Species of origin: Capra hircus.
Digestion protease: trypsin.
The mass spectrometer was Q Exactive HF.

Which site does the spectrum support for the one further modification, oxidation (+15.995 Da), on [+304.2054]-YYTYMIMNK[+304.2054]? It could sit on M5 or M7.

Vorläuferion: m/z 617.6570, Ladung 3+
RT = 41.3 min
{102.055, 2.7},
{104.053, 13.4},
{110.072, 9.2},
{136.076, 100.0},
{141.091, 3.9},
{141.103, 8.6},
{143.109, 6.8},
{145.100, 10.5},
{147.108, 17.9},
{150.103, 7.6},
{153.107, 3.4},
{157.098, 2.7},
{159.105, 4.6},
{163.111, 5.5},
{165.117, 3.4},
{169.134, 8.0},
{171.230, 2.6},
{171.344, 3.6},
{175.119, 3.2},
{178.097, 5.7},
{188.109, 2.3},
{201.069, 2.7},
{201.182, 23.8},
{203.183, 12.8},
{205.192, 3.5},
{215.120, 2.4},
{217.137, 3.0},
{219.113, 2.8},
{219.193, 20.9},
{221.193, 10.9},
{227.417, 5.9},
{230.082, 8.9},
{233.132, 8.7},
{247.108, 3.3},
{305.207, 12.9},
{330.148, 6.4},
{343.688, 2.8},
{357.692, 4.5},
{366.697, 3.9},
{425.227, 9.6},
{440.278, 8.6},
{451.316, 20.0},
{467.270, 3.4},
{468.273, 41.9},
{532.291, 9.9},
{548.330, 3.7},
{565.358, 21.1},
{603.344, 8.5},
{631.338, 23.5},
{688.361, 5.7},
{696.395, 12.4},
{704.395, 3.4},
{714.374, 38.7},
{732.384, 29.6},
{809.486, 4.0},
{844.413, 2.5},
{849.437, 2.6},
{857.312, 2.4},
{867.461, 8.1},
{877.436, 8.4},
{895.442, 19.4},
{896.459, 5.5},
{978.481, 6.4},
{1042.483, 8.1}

Site: M5. Peptide: [+304.2054]-YYTYM[+15.9949]IMNK[+304.2054]. M5, not M7, is consistent with y3 at 696.395, y4 at 809.486 and b5 at 1042.483.

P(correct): 99%
Fragment ions:
104.053: Imm-M
136.076: Imm-Y
440.278: a1
451.316: y1
468.273: b1
548.330: y2-NH3
565.358: y2
603.344: a2
631.338: b2
696.395: y3
704.395: a3
714.374: b3-H2O
732.384: b3
809.486: y4
877.436: b4-H2O
895.442: b4
978.481: b5-CH4SO
1042.483: b5